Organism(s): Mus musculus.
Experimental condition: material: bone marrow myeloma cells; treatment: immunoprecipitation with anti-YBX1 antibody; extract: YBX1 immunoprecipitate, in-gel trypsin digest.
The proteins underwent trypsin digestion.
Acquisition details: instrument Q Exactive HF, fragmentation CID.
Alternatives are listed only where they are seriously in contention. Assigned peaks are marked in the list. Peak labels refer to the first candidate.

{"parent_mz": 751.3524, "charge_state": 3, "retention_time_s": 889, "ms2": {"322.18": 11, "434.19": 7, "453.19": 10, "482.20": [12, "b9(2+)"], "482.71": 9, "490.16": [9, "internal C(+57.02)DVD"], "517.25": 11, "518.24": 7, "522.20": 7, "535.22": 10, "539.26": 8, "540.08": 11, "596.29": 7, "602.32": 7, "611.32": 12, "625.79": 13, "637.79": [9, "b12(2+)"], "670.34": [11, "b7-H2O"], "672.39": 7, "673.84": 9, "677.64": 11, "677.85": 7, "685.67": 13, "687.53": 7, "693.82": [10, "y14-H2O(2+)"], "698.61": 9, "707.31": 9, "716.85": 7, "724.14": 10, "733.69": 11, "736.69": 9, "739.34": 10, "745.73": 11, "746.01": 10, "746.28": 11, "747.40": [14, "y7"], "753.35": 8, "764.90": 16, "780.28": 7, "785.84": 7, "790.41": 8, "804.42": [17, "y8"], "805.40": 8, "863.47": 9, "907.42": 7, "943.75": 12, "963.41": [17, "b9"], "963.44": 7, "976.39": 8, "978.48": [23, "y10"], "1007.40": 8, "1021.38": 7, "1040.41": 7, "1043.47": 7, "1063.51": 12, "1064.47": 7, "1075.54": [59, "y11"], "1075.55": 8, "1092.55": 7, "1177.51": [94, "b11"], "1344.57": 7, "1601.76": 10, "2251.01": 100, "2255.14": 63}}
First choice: ALHHAASC(+57.02)DVDPSSGDSVSLAR
Chance of being right: 0.60
Close rivals: none